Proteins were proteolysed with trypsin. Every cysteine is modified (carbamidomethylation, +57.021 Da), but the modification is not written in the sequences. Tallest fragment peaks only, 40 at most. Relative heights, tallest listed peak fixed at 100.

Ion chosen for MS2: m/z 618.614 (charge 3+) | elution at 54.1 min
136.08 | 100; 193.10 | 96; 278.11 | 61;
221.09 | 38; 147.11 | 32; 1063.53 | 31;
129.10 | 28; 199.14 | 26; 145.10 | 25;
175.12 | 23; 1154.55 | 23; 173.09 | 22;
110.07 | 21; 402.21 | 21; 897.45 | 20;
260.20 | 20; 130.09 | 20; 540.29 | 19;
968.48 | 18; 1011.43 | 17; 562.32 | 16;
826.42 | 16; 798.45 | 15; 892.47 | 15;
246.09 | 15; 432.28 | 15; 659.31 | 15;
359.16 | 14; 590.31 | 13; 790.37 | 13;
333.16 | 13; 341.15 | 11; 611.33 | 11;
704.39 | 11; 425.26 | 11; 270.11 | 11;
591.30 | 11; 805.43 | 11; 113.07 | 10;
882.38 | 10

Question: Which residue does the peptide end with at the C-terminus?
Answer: Lysine, written K.

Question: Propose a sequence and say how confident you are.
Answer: YGMGQYGEAANTAHQQK
Certainty: 0.99
Next best: none

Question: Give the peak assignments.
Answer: 110.07 immonium H, 129.10 y1-H2O, 130.09 y1-NH3, 136.08 immonium Y, 145.10 internal TA-CO, 147.11 y1, 173.09 internal TA, 193.10 a2, 221.09 b2, 246.09 internal GMG, 540.29 y4, 611.33 y5, 659.31 y12++, 826.42 y7, 897.45 y8, 1154.55 y11